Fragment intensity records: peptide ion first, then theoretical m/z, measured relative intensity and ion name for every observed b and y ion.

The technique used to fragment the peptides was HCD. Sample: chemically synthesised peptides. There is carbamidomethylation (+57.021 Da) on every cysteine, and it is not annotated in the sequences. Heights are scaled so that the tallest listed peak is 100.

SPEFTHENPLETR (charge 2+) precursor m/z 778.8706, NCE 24
	175.119 = 35 y(1)
	185.092 = 16 b(2)
	276.167 = 58 y(2)
	314.135 = 36 b(3)
	405.209 = 16 y(3)
	461.203 = 29 b(4)
	498.249 = 16 y(8)^2
	548.773 = 22 y(9)^2
	562.251 = 33 b(5)
	615.346 = 53 y(5)
	622.307 = 71 y(10)^2
	686.828 = 82 y(11)^2
	699.310 = 24 b(6)
	729.389 = 62 y(6)
	735.355 = 49 y(12)^2
	828.352 = 38 b(7)
	858.432 = 69 y(7)
	942.395 = 36 b(8)
	995.490 = 100 y(8)
	1096.538 = 78 y(9)
	1152.532 = 11 b(10)
	1243.607 = 29 y(10)
	1281.575 = 42 b(11)
	1372.649 = 18 y(11)
	1382.622 = 11 b(12)

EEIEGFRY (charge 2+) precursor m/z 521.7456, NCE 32
	182.081 = 21 y(1)
	259.092 = 29 b(2)
	336.161 = 2 y(5)^2
	338.182 = 9 y(2)
	372.177 = 2 b(3)
	392.703 = 2 y(6)^2
	485.251 = 9 y(3)
	542.272 = 98 y(4)
	671.315 = 100 y(5)
	784.399 = 51 y(6)
	913.441 = 5 y(7)

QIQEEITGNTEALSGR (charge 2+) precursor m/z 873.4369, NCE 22
	175.119 = 1 y(1)
	232.140 = 15 y(2)
	242.150 = 14 b(2)
	319.172 = 40 y(3)
	370.208 = 14 b(3)
	432.257 = 16 y(4)
	499.251 = 9 b(4)
	503.294 = 16 y(5)
	628.294 = 22 b(5)
	632.336 = 11 y(6)
	688.836 = 2 y(13)^2
	733.384 = 13 y(7)
	741.378 = 31 b(6)
	752.866 = 41 y(14)^2
	809.408 = 3 y(15)^2
	842.425 = 25 b(7)
	847.427 = 18 y(8)
	899.447 = 4 b(8)
	904.448 = 71 y(9)
	1005.496 = 100 y(10)
	1013.490 = 5 b(9)
	1114.537 = 4 b(10)
	1118.580 = 38 y(11)
	1243.580 = 4 b(11)
	1247.623 = 21 y(12)
	1314.617 = 4 b(12)
	1376.665 = 20 y(13)
	1427.701 = 11 b(13)
	1504.724 = 19 y(14)
	1514.733 = 3 b(14)

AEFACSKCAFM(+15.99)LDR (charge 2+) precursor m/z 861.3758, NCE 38
	175.119 = 73 y(1)
	201.087 = 100 b(2)
	290.146 = 10 y(2)
	348.155 = 70 b(3)
	403.230 = 15 y(3)
	419.193 = 18 b(4)
	550.265 = 5 y(4)
	572.268 = 2 y(9)^2
	579.223 = 1 b(5)
	652.283 = 7 y(10)^2
	687.802 = 4 y(11)^2
	697.334 = 7 y(5)
	761.336 = 2 y(12)^2
	768.371 = 9 y(6)
	794.350 = 5 b(7)
	928.402 = 16 y(7)
	954.381 = 4 b(8)
	1025.418 = 5 b(9)
	1056.496 = 7 y(8)
	1143.529 = 10 y(9)
	1303.559 = 7 y(10)
	1374.596 = 2 y(11)

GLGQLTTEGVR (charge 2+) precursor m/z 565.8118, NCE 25
	171.113 = 32 b(2)
	175.119 = 9 y(1)
	228.134 = 8 b(3)
	274.187 = 2 y(2)
	331.209 = 14 y(3)
	356.193 = 20 b(4)
	388.219 = 2 y(7)^2
	452.248 = 20 y(8)^2
	460.251 = 11 y(4)
	469.277 = 20 b(5)
	480.759 = 19 y(9)^2
	537.301 = 5 y(10)^2
	561.299 = 35 y(5)
	570.325 = 5 b(6)
	662.347 = 100 y(6)
	671.372 = 1 b(7)
	775.431 = 77 y(7)
	800.415 = 1 b(8)
	903.489 = 6 y(8)
	956.505 = 1 b(10)
	960.511 = 38 y(9)

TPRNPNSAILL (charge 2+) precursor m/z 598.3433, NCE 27
	132.102 = 4 y(1)
	245.186 = 50 y(2)
	340.677 = 1 b(6)^2
	355.209 = 1 b(3)
	358.270 = 2 y(3)
	384.193 = 7 b(7)^2
	419.712 = 61 b(8)^2
	469.252 = 3 b(4)
	476.254 = 61 b(9)^2
	532.796 = 21 b(10)^2
	680.347 = 4 b(6)
	767.379 = 5 b(7)
	838.417 = 65 b(8)
	951.501 = 100 b(9)
	1064.585 = 6 b(10)

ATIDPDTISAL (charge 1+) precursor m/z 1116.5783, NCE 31
	173.092 = 46 b(2)
	286.176 = 17 b(3)
	290.171 = 11 y(3)
	401.203 = 69 b(4)
	498.256 = 39 b(5)
	613.283 = 32 b(6)
	714.330 = 100 b(7)
	716.383 = 85 y(7)
	827.415 = 46 b(8)
	914.447 = 21 b(9)

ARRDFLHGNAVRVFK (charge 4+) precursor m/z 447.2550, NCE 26
	147.113 = 34 y(1)
	192.627 = 3 b(3)^2
	197.128 = 2 y(3)^2
	250.140 = 100 b(4)^2
	294.181 = 6 y(2)
	299.500 = 17 b(7)^3
	318.507 = 11 b(8)^3
	323.675 = 6 b(5)^2
	324.713 = 2 y(5)^2
	343.198 = 4 y(9)^3
	356.521 = 45 b(9)^3
	360.232 = 5 y(6)^2
	380.200 = 24 b(10)^3
	393.250 = 2 y(3)
	417.253 = 5 y(7)^2
	429.916 = 2 y(11)^3
	445.764 = 14 y(8)^2
	448.746 = 27 b(7)^2
	465.257 = 33 b(12)^3
	477.257 = 12 b(8)^2
	498.280 = 22 b(13)^3
	499.274 = 2 b(4)
	514.293 = 19 y(9)^2
	520.292 = 4 y(13)^3
	534.278 = 17 b(9)^2
	547.302 = 94 b(14)^3
	549.351 = 8 y(4)
	569.797 = 11 b(10)^2
	619.331 = 1 b(11)^2
	644.370 = 18 y(11)^2
	648.419 = 6 y(5)
	701.883 = 1 y(12)^2
	719.456 = 6 y(6)
	833.499 = 2 y(7)
	890.521 = 3 y(8)

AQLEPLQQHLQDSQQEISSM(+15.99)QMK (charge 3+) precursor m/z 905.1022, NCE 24
	147.113 = 4 y(1)
	200.103 = 57 b(2)
	313.187 = 21 b(3)
	442.230 = 19 b(4)
	640.279 = 4 y(5)
	727.311 = 15 y(6)
	744.876 = 2 b(13)^2
	808.905 = 2 b(14)^2
	840.395 = 6 y(7)
	872.934 = 6 b(15)^2
	903.411 = 4 y(15)^2
	937.456 = 2 b(16)^2
	967.441 = 2 y(16)^2
	969.438 = 6 y(8)
	1031.470 = 4 y(17)^2
	1088.012 = 2 y(18)^2
	1097.497 = 4 y(9)
	1136.538 = 100 y(19)^2
	1201.060 = 13 y(20)^2
	1257.602 = 38 y(21)^2
	1312.587 = 2 y(11)
	1668.757 = 2 y(14)

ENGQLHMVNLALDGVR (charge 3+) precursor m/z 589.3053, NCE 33
	175.119 = 17 y(1)
	244.093 = 5 b(2)
	274.187 = 1 y(2)
	280.164 = 5 y(5)^2
	301.114 = 2 b(3)
	331.209 = 79 y(3)
	446.236 = 61 y(4)
	512.237 = 3 b(9)^2
	559.320 = 100 y(5)
	568.779 = 2 b(10)^2
	604.298 = 2 b(11)^2
	612.830 = 8 y(11)^2
	630.357 = 78 y(6)
	669.372 = 4 y(12)^2
	679.316 = 3 b(6)
	743.441 = 18 y(7)
	761.912 = 15 y(14)^2
	810.356 = 4 b(7)
	818.933 = 5 y(15)^2
	857.484 = 21 y(8)
	909.425 = 4 b(8)
	956.552 = 9 y(9)
	1023.468 = 10 b(9)
	1087.593 = 9 y(10)
	1136.552 = 2 b(10)
	1224.652 = 2 y(11)